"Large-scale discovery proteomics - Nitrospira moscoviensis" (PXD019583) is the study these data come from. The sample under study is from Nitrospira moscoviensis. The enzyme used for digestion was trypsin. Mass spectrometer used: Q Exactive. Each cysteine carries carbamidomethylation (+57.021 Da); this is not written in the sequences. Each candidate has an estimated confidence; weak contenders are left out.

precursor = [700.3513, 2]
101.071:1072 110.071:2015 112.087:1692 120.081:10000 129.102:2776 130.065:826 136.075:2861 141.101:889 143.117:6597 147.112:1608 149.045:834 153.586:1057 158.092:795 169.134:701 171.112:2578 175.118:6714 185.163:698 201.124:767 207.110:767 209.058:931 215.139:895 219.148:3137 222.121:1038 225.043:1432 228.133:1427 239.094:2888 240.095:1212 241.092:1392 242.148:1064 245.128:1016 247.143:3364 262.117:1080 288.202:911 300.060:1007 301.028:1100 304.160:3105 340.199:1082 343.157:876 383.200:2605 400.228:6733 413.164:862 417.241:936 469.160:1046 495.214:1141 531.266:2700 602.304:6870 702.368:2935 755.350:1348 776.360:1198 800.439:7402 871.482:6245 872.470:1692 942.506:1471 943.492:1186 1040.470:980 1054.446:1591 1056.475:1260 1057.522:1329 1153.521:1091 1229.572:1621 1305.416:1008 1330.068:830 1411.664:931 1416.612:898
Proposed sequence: GIGDDAAVVAMPAGR, very high
Error: -3.2 ppm | Cleavages seen: 10 of 14 | Protein match: Thiamine-monophosphate kinase (thiL, A0A0K2GG58) | Protein positions: 36-50 | Protein's organism: Nitrospira moscoviensis | Precursor neutral mass: 1398.688 Da | Residues whose order the peaks leave open: G1-I2, P12-G14
Matched peaks: immonium R-NH3 = 112.087; a2+ = 143.117; y1-NH3+ = 158.092; b2+ = 171.112; y1+ = 175.118; b3+ = 228.133; internal AAV = 242.148; b4+ = 343.157; y4-NH3+ = 383.200; y4+ = 400.228; y5+ = 531.266; y6+ = 602.304; y8+ = 800.439; y9+ = 871.482; y10+ = 942.506; y11+ = 1057.522; y13+ = 1229.572